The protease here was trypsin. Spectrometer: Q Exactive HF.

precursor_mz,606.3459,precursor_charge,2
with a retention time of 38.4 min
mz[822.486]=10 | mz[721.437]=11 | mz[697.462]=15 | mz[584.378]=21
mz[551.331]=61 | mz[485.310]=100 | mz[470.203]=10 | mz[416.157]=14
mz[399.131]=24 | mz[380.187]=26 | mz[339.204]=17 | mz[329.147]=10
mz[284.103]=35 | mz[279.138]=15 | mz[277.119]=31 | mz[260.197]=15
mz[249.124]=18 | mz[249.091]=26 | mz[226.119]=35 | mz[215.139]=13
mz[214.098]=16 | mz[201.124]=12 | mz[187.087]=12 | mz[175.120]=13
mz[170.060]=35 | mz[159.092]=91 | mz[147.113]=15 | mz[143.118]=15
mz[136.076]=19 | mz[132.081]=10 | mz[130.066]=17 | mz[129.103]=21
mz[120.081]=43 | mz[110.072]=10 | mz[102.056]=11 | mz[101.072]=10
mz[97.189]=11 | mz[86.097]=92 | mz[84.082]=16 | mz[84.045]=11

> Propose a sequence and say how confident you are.
1. WNDVIVPQLK	0.99

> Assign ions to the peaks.
y1 (147.113), y2 (260.197), y4 (485.310), y5 (584.378), y6 (697.462), b3 (416.157), y1-H2O (129.103), b2-NH3 (284.103), b3-NH3 (399.131), internal-PQ (226.119), internal-NDV (329.147), internal-PQL (339.204), Imm-Q-NH3 (84.045), Imm-K-NH3 (84.082), Imm-L/I (86.097), Imm-Q (101.072), Imm-W (159.092)